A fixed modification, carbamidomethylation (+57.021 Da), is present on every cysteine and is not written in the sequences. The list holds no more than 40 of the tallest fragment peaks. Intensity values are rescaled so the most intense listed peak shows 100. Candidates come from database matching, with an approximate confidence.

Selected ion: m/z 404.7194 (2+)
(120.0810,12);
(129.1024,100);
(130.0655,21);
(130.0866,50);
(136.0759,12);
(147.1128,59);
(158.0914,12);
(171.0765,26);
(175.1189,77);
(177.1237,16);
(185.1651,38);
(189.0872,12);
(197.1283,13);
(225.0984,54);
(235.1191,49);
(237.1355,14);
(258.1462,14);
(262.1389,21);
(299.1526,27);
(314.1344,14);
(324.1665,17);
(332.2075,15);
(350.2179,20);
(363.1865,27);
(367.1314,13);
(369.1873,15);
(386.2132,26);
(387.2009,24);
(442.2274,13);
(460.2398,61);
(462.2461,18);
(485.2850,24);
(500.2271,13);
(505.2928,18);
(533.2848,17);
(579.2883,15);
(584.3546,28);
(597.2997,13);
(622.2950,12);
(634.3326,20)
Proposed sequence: KTTMATR - 75%; else RASFAEK - 10%
Measured neutral mass: 807.424 Da
Labelled peaks under the best match:
* 158.0914 = y1-NH3
* 175.1189 = y1
* 460.2398 = y4-H2O
* 462.2461 = b4
* 533.2848 = b5
* 634.3326 = b6

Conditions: Sample organism: Mus musculus. Conditions of this sample: material: prostate; treatment: untreated; time: 8 weeks. Peptides were generated by digestion with trypsin. Acquired on Q Exactive with HCD.